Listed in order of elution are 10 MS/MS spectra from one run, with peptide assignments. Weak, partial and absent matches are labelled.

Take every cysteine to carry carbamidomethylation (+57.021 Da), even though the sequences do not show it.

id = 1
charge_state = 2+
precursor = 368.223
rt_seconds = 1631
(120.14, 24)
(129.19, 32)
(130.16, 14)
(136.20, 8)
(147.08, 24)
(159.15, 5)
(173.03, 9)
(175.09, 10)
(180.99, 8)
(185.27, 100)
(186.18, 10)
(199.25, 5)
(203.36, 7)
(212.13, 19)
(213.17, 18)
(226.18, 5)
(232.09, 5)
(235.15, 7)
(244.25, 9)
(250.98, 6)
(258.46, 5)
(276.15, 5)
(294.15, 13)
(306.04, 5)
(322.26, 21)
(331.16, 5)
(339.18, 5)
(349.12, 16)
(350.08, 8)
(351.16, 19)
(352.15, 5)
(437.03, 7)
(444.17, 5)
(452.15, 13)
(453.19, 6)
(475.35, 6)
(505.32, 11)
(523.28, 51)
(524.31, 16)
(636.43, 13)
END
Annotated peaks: 147.08 -> y1 | 294.15 -> y2 | 351.16 -> y3 | 452.15 -> y4 | 523.28 -> y5 | 636.43 -> y6 | 213.17 -> b2 | 129.19 -> y1-18 | 276.15 -> y2-18 | 185.27 -> a2 | 120.14 -> Imm-F | 352.15 -> y3 13C | 524.31 -> y5 13C
Peptide: VIATGFK
ID confidence: 98%
Intensity explained: 60%; Bond coverage: 6 of 6; From protein: UDP-N-acetylglucosamine--N-acetylmuramyl-(pentapeptide) pyrophosphoryl-undecaprenol N-acetylglucosamine transferase (murG, A9VWV3)

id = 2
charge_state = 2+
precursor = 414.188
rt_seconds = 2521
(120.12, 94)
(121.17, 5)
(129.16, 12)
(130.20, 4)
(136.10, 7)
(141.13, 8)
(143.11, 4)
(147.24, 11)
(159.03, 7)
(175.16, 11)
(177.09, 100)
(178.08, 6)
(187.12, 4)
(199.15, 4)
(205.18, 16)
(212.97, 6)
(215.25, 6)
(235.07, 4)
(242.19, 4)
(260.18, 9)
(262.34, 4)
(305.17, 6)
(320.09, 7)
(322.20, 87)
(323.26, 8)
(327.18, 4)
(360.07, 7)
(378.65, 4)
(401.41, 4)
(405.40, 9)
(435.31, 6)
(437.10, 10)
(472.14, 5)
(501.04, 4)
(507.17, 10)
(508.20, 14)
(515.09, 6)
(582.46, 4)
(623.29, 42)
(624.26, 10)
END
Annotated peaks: 175.16 -> y1 | 322.20 -> y2 | 437.10 -> y3 | 508.20 -> y4 | 623.29 -> y5 | 205.18 -> b2 | 320.09 -> b3 | 305.17 -> y2-17 | 187.12 -> b2-18 | 177.09 -> a2 | 405.40 -> parent-18^2+ | 120.12 -> Imm-F | 624.26 -> y5 13C
Peptide: GFDADFR
ID confidence: 85%
Intensity explained: 72%; Bond coverage: 5 of 6

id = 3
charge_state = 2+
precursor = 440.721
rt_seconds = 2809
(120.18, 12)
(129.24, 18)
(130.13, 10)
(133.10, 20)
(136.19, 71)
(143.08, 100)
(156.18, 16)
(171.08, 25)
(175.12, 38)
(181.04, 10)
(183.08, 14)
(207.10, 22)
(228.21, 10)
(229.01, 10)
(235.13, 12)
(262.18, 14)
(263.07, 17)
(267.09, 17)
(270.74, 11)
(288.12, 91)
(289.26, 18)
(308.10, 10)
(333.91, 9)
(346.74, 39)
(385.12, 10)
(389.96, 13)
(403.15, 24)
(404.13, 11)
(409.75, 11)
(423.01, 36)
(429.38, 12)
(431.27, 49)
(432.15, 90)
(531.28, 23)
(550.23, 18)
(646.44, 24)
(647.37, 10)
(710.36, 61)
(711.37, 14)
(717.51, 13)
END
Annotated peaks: 175.12 -> y1 | 288.12 -> y2 | 403.15 -> y3 | 550.23 -> y4 | 710.36 -> y5 | 171.08 -> b2 | 143.08 -> a2 | 432.15 -> parent-18^2+ | 120.18 -> Imm-F | 711.37 -> y5 13C
Peptide: AVCFDLR
ID confidence: 90%
Intensity explained: 46%; Bond coverage: 5 of 6

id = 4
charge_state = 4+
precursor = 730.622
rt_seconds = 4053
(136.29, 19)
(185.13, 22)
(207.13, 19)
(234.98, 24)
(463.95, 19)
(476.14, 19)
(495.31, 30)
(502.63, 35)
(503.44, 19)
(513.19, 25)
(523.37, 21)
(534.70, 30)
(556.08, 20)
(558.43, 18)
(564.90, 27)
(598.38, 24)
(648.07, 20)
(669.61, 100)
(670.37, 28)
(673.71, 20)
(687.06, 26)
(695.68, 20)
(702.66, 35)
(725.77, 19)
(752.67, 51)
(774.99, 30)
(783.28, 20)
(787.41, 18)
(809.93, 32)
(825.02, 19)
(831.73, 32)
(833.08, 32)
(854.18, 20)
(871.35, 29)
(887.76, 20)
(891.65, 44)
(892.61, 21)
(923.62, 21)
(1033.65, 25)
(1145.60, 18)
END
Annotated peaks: none
Peptide: unassigned

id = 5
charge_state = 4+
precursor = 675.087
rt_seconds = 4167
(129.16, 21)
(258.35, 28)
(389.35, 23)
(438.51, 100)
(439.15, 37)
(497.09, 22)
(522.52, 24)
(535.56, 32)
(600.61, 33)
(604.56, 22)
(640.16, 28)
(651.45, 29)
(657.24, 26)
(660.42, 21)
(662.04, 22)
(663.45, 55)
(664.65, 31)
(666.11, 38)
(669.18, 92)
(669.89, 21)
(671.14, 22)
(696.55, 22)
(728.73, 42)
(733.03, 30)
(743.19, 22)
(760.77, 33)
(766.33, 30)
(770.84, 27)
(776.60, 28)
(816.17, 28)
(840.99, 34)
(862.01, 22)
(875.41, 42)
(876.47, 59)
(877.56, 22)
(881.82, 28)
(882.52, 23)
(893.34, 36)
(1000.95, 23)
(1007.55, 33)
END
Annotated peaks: none
Peptide: no confident match

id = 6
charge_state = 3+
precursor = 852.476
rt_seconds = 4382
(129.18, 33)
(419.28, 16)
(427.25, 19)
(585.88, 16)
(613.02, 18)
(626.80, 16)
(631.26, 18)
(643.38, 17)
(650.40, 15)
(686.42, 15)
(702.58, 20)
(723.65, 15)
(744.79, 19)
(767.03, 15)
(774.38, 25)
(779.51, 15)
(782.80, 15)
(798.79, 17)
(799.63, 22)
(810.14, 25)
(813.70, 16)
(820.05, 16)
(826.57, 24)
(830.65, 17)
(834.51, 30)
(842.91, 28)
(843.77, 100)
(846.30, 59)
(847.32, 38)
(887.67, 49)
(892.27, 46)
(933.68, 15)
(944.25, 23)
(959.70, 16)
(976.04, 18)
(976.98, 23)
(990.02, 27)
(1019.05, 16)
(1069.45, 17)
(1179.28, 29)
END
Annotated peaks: none
Peptide: no peptide assigned

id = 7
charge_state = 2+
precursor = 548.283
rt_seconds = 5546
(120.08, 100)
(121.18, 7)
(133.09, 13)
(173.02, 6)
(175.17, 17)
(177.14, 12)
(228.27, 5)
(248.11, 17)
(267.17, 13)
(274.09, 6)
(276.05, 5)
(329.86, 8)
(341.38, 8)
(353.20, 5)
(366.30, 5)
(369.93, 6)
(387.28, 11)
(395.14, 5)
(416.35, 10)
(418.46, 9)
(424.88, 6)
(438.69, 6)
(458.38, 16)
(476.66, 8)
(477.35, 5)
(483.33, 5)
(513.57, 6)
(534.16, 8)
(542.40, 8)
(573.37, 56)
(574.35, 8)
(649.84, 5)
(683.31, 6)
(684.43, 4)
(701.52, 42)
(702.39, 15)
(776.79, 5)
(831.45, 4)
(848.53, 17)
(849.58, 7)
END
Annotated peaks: none
Peptide: none found

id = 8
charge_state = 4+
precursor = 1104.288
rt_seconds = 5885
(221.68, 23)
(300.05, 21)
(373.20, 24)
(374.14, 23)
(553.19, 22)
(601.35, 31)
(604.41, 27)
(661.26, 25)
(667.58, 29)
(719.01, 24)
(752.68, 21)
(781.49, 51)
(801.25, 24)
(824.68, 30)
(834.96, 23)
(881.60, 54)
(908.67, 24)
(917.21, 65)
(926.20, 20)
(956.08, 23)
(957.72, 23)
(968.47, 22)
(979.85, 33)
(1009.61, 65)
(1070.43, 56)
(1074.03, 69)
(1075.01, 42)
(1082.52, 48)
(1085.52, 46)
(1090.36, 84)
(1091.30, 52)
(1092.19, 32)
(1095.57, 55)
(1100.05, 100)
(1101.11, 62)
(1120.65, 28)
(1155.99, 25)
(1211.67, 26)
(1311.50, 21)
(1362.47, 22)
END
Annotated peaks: 553.19 -> y4 | 957.72 -> y8 | 824.68 -> y14^2+ | 881.60 -> y15^2+ | 917.21 -> y16^2+ | 1311.50 -> y23^2+ | 373.20 -> b4 | 601.35 -> b6-18 | 1100.05 -> parent-18^4+
Peptide: AAETFVTQDVFKGQVTAAEFQEALANSPYTLEMSADHIQR
ID confidence: 60%

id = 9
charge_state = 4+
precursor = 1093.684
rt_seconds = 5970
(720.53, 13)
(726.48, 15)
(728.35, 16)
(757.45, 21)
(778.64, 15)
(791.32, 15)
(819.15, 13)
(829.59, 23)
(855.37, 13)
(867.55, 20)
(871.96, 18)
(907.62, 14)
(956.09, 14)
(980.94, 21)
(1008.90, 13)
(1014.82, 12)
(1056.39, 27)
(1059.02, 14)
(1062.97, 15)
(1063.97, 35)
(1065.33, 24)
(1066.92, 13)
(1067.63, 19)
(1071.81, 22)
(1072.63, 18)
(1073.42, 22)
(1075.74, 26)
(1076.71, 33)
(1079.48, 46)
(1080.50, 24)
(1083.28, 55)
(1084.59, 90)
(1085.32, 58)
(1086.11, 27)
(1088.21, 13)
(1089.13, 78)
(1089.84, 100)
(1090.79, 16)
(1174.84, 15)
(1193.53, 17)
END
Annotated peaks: none
Peptide: no reliable match

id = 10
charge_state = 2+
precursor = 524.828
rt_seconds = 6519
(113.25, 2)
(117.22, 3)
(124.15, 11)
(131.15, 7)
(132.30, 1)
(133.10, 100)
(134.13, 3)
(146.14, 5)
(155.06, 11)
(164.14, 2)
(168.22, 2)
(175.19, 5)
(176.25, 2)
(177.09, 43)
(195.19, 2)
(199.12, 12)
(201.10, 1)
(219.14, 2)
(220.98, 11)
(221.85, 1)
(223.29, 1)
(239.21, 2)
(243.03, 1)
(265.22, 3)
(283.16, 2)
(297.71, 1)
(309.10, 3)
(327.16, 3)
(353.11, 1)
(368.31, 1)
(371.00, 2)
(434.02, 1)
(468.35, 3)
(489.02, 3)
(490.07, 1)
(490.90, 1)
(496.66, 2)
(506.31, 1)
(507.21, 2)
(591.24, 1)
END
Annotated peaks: none
Peptide: none found

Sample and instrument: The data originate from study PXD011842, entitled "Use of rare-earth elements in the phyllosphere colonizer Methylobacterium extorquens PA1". Sampled organism(s): Methylorubrum extorquens PA1. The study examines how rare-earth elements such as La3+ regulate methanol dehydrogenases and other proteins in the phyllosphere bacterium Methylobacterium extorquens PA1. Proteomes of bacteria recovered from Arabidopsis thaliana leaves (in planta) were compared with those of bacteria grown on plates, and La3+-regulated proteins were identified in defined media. The sample: strain: PA1; material: bacterial cells; setting: in planta (Arabidopsis thaliana phyllosphere). Peptides were produced with trypsin as the protease. MS2 spectra: HCD, acquired on Orbitrap Fusion. Fragment tolerance: 0.5 m/z.